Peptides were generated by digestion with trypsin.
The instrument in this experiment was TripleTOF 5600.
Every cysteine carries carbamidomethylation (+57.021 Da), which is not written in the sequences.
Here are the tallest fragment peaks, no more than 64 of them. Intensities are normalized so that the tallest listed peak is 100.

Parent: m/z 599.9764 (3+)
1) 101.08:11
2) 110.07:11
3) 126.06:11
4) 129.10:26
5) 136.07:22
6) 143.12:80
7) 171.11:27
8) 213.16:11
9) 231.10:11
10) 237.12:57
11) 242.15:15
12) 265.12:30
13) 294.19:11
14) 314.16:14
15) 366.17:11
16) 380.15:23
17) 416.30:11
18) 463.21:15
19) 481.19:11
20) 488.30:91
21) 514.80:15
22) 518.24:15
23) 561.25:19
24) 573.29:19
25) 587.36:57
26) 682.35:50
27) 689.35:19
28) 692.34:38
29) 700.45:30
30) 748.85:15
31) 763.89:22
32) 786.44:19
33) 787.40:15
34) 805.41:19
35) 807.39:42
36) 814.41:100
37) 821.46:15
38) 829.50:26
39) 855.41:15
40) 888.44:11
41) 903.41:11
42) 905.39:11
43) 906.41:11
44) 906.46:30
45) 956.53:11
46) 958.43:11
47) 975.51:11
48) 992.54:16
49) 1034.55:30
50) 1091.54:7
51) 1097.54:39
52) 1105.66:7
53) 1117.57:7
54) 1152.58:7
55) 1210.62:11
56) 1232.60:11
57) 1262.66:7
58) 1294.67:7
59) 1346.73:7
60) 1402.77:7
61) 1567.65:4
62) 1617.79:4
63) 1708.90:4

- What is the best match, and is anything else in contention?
  GITYTDIKVDTKESDL
Match probability: 0.99

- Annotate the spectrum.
  136.07 = immonium Y, 143.12 = a2, 171.11 = b2, 463.21 = y4, 481.19 = int. TYTD, 573.29 = y5-H2O, 682.35 = y12++, 692.34 = y6, 763.89 = y13++, 805.41 = y14-H2O++, 807.39 = y7, 814.41 = y14++, 888.44 = y8-H2O, 906.46 = y8, 1034.55 = y9, 1262.66 = y11